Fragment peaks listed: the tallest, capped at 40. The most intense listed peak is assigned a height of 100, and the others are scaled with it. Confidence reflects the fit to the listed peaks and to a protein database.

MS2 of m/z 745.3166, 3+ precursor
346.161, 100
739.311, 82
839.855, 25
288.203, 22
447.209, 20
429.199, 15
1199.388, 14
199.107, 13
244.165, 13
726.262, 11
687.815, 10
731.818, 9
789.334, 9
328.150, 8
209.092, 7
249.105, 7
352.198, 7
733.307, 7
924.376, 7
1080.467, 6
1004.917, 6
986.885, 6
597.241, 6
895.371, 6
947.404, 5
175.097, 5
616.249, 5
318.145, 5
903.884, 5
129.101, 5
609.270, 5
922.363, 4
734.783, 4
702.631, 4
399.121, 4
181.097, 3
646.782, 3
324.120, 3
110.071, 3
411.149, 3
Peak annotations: y(2) +PK 244.165, y(8) 924.376, y(10) +GV 1080.467, y(11)++ +H 609.270, y(14)++ +SAS 731.818, y(15)++ +D 789.334, y(16)++ +T 839.855, y(17)++ +Q 903.884, y(18)++ +S 947.404, y(19)++ +D 1004.917, y(20)+++ +P 702.631, y(1)-H2O 129.101, y(17)-NH3++ 895.371, b(2)-NH3 209.092, b(3)-NH3 324.120, b(4)-NH3 411.149, b(12)-H2O++ 597.241, b(13)-H2O++ 646.782, b(18)-H2O++ 922.363, b(19)-H2O++ 986.885, precursor-H2O+++ 739.311, imm. H 110.071
Peptide matches:
  QPDSQTDSASHGVTSVC[+45.9877]DEPK 0.99
Modifications: methylthio (MMTS) blocking on C17 | Formula: C88H140N26O38S2 | Precursor error: +0.7 ppm | Intensity explained: 46% | Bonds covered: 11 of 20 | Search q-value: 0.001 | Protein match: Kunitz/Bovine pancreatic trypsin inhibitor domain protein (HPBE_LOCUS19695, A0A3P8C4N6) | Residues the ladder does not order: S8-S10, G12-V13, T14-E19, P20-K21

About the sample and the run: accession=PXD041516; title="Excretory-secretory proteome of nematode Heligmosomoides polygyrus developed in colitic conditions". Organism: Heligmosomoides polygyrus bakeri. Recorded for this sample: material: excretory-secretory products; time: L4 stage (6 days post infection). Proteolysis: trypsin. The peptides were measured on LTQ Orbitrap Elite.